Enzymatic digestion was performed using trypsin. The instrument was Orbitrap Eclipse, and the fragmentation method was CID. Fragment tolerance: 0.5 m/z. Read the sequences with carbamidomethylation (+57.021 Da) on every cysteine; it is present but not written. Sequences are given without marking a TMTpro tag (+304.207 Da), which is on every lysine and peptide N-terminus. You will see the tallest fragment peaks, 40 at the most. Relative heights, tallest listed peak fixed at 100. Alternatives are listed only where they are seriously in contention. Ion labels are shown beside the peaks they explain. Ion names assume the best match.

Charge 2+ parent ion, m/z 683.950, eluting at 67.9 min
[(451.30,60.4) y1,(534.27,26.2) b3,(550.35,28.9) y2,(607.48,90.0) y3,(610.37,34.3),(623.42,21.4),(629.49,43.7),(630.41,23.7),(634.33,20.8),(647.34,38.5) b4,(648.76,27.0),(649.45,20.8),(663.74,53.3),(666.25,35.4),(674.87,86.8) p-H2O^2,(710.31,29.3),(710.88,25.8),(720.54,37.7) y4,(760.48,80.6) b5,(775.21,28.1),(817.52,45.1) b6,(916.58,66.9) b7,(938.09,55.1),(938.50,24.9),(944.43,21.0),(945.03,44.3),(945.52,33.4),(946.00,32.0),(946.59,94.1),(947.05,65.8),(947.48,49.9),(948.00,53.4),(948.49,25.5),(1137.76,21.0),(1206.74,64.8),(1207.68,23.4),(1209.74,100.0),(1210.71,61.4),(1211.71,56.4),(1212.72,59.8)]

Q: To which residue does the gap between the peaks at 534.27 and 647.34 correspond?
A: The observed gap, 113.07, agrees with the residue mass of leucine or isoleucine (L/I), 113.08.

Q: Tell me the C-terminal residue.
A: Lysine, written K.

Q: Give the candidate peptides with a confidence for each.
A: GTALLGVK
ID confidence: 99%
Runners-up: none in contention

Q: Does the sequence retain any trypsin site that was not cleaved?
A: No missed sites.

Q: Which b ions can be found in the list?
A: b3, b4, b5, b6 and b7.

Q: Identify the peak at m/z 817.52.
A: m/z 817.52 is due to b6, that is, the first 6 residues (GTALLG), charge 1+.